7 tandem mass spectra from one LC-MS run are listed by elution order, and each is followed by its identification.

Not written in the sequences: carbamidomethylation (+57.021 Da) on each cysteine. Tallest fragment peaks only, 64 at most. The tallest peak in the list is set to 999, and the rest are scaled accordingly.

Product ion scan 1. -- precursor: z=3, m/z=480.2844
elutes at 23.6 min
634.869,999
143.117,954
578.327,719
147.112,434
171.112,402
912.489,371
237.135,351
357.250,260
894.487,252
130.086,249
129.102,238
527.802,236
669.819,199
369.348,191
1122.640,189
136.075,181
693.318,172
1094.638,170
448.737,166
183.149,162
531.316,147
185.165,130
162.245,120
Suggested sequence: AVITNRPGSVSPIK
Assignment confidence: 0.90
Calculated monoisotopic mass: 1437.8304 Da | Cleavages seen: 5 of 13 | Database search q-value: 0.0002
Fragment assignments:
- 634.869: y12²⁺
- 143.117: a2
- 578.327: y11²⁺
- 147.112: y1
- 171.112: b2
- 357.250: y3
- 130.086: y1-NH3
- 129.102: y1-H2O
- 527.802: y10²⁺

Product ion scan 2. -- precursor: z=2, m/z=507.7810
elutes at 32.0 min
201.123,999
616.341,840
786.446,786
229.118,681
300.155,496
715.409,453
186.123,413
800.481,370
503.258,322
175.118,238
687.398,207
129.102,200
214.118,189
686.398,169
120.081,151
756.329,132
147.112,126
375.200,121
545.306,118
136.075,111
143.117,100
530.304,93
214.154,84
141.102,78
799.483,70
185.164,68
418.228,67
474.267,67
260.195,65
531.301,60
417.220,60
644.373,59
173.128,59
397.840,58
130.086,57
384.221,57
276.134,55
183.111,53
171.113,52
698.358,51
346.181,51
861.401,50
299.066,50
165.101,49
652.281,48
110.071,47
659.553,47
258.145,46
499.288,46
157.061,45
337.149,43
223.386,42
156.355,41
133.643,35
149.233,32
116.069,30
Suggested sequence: DLAVLQAER
Assignment confidence: 0.99
Calculated monoisotopic mass: 1013.5506 Da | Cleavages seen: 6 of 8 | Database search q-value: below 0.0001
Fragment assignments:
- 201.123: a2
- 616.341: y5
- 786.446: y7
- 229.118: b2
- 300.155: b3
- 715.409: y6
- 503.258: y4
- 175.118: y1
- 375.200: y3
- 143.117: int(AV-CO)
- 171.113: int(AV)

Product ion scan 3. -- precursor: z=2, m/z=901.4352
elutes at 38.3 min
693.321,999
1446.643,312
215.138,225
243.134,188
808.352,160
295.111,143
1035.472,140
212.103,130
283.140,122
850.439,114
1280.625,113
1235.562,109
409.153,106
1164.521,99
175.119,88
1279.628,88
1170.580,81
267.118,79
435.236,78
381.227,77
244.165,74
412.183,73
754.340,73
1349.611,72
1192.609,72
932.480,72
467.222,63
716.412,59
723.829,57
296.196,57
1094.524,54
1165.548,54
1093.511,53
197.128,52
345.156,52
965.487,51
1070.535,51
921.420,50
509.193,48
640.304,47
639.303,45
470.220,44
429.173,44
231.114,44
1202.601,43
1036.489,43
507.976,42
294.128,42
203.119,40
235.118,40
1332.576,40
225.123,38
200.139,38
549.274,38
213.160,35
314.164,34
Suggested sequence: ELIPNAENIDPEYER
Assignment confidence: 0.99
Calculated monoisotopic mass: 1800.8530 Da | Cleavages seen: 11 of 14 | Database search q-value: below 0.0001
Fragment assignments:
- 693.321: y5
- 1446.643: y12
- 215.138: a2
- 243.134: b2
- 808.352: y6
- 1035.472: y8
- 212.103: int(PN)
- 283.140: int(PNA)
- 1235.562: y10
- 1164.521: y9
- 175.119: y1
- 412.183: int(PNAE)
- 1349.611: y11
- 467.222: y3
- 723.829: y12²⁺
- 921.420: y7
- 429.173: int(NAEN)
- 1332.576: y11-NH3
- 225.123: b2-H2O

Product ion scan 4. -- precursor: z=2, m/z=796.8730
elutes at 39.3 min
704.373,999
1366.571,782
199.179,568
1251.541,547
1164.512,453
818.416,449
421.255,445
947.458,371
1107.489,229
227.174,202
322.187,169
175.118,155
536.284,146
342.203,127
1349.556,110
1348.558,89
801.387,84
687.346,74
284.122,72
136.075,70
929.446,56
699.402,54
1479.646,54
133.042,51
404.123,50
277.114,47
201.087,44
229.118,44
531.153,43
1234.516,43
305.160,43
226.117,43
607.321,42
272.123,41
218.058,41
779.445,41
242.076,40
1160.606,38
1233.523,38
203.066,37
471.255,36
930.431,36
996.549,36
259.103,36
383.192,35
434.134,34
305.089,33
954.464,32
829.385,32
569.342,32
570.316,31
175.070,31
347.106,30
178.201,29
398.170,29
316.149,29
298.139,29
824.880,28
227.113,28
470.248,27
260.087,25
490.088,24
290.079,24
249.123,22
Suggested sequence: LLDSGCENPADVFR
Assignment confidence: 0.99
Calculated monoisotopic mass: 1591.7301 Da | Cleavages seen: 13 of 13 | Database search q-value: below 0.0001
Fragment assignments:
- 704.373: y6
- 1366.571: y12
- 199.179: a2
- 1251.541: y11
- 1164.512: y10
- 818.416: y7
- 421.255: y3
- 947.458: y8
- 1107.489: y9
- 227.174: b2
- 322.187: y2
- 175.118: y1
- 536.284: y4
- 342.203: b3
- 1349.556: y12-H2O M+1
- 1348.558: y12-H2O
- 801.387: y7-NH3
- 687.346: y6-NH3
- 284.122: int(PAD)
- 929.446: y8-H2O
- 1479.646: y13
- 133.042: imm(C(cam))
- 404.123: int(CEN)
- 229.118: int(LD)
- 1234.516: y11-NH3
- 305.160: y2-NH3
- 607.321: y5
- 218.058: int(GC)
- 242.076: int(DSG-H2O)
- 1233.523: y11-H2O
- 203.066: int(DS)
- 930.431: y8-NH3
- 383.192: int(PADV)
- 434.134: int(SGCE)
- 175.070: int(DS-CO)
- 398.170: int(NPAD)
- 316.149: int(LDS)
- 298.139: int(LDS-H2O)
- 260.087: int(DSG)
- 290.079: int(CE)

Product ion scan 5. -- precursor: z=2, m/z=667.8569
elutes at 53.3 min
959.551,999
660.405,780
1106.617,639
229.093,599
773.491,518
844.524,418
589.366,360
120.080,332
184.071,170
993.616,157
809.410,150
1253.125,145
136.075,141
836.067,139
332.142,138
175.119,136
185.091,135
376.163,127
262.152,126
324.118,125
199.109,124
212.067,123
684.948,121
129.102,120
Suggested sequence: NNFDALATLLSR
Assignment confidence: 0.99
Calculated monoisotopic mass: 1333.6990 Da | Cleavages seen: 8 of 11 | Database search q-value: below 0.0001
Fragment assignments:
- 959.551: y9
- 660.405: y6
- 1106.617: y10
- 229.093: b2
- 773.491: y7
- 844.524: y8
- 589.366: y5
- 120.080: imm(F)
- 175.119: y1
- 376.163: b3
- 262.152: y2
- 212.067: b2-NH3

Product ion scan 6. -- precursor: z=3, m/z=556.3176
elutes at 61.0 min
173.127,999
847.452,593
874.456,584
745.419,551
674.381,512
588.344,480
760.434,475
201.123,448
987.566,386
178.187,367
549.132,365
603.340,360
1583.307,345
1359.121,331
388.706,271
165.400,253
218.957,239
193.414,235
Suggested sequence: EAVIGPIIEAADSIIR
Assignment confidence: 0.90
Calculated monoisotopic mass: 1665.9301 Da | Cleavages seen: 5 of 15 | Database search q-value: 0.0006
Fragment assignments:
- 874.456: y8
- 745.419: y7
- 674.381: y6
- 760.434: y15-H2O²⁺
- 987.566: y9
- 603.340: y5

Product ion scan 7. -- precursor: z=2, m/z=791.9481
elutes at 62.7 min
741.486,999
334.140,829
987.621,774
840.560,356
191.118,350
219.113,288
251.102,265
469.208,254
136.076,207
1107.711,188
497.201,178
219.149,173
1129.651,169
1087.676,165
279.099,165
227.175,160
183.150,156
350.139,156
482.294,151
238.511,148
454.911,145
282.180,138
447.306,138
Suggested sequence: FADYVFVPIASLLK
Assignment confidence: 0.90
Calculated monoisotopic mass: 1581.8807 Da | Cleavages seen: 6 of 13 | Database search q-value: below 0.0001
Fragment assignments:
- 741.486: y7
- 334.140: b3
- 987.621: y9
- 840.560: y8
- 191.118: a2
- 219.113: b2
- 251.102: int(DY-CO)
- 469.208: a4
- 136.076: imm(Y)
- 497.201: b4
- 279.099: int(DY)
- 227.175: int(LL)
- 482.294: int(PIASL)
- 282.180: int(PIA)

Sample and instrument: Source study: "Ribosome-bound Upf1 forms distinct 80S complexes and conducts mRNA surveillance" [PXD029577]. Derived from Saccharomyces cerevisiae. RNase I-digested lysates; anti-FLAG immunopurification of ribosomes; sucrose cushion pelleting; short SDS-PAGE, in-gel trypsin digestion; nanoLC C18 reversed-phase, 60 min gradient; data-dependent HCD MS/MS on Orbitrap Fusion Lumos or Q Exactive. Experimental condition: method: Orbitrap Fusion Lumos, C-terminal FLAG tag dataset. The sample was digested using trypsin.